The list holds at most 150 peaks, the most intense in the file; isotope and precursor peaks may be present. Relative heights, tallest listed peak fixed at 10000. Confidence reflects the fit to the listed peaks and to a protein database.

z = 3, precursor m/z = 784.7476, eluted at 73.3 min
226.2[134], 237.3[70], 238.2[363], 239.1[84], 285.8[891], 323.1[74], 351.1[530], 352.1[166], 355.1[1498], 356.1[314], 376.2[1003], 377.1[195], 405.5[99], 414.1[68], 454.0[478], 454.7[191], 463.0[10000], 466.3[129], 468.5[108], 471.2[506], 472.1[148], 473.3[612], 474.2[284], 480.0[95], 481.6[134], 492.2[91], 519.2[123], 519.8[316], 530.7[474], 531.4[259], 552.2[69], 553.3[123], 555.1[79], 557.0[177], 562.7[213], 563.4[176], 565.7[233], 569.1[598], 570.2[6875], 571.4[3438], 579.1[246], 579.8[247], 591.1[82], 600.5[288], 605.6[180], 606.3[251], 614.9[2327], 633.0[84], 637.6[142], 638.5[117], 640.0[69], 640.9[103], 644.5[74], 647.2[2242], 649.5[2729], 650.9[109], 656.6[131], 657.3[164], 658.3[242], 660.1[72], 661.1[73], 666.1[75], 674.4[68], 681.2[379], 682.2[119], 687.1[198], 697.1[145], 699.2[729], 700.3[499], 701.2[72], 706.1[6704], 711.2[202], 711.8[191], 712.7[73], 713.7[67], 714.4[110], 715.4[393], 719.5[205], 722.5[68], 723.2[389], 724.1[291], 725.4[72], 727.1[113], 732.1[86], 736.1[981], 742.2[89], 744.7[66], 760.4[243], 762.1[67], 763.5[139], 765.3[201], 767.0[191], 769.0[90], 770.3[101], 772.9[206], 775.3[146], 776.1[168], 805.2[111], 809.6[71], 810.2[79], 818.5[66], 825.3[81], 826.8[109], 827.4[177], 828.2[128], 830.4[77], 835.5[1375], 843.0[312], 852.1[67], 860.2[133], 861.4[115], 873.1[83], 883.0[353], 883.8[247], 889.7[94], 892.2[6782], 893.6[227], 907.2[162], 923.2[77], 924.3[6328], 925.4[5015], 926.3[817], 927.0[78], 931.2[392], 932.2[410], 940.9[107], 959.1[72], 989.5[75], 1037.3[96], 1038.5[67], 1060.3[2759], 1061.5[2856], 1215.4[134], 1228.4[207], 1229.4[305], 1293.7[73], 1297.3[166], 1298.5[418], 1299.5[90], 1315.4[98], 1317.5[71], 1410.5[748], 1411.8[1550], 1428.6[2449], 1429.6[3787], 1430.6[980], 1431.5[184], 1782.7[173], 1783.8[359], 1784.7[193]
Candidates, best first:
1. [TMT6plex]-SAT[Phospho]PPPAEPASLPQEPPK[TMT6plex] | 65%
2. [TMT6plex]-S[Phospho]ATPPPAEPASLPQEPPK[TMT6plex] | 35%
The fragments leave the site open.
Source protein: Ras GTPase-activating protein-binding protein 2 (G3bp2, P97379)
Protein positions: 225-242
Taxon: Mus musculus
What each peak is for the leading candidate: 376.2 = y1+, 473.3 = y2+, 570.2 = y3+, 285.8 = y3++, 699.2 = y4+, 924.3 = y6+, 463.0 = y6++, 562.7 = y8++, 647.2 = y10++, 711.2 = y11++, 1783.8 = y15+, 569.1 = b3+, 1060.3 = b8+, 579.1 = b9++, 1228.4 = b10+, 614.9 = b10++, 658.3 = b11++, 1428.6 = b12+, 681.2 = y4-H2O+, 471.2 = b3-H3PO4+, 565.7 = b10-H3PO4++, 649.5 = b11-H2O++, 1410.5 = b12-H2O+, 843.0 = b15-H3PO4++, 883.0 = b15-H2O++, 835.5 = y14-NH3++ or y14-H2O++, 892.2 = y15++ or b15++, 377.1 = y1+ isotope, 472.1 = b3-H3PO4+ isotope, 571.4 = y3+ isotope, 682.2 = y4-H2O+ isotope, 1784.7 = y15+ isotope

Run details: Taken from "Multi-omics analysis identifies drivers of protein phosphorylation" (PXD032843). The analysed material came from Mus musculus. Experimental condition: strain: Collaborative Cross strains (mixed in multiplex); material: liver; treatment: fasted 6 hours; extract: Fe-NTA phosphopeptide enrichment; multiplexed samples: male and female mice of 58 Collaborative Cross strains plus pooled reference. Proteolysis: trypsin. The method of fragmentation was CID. Fragment m/z values are accurate only to about 0.5.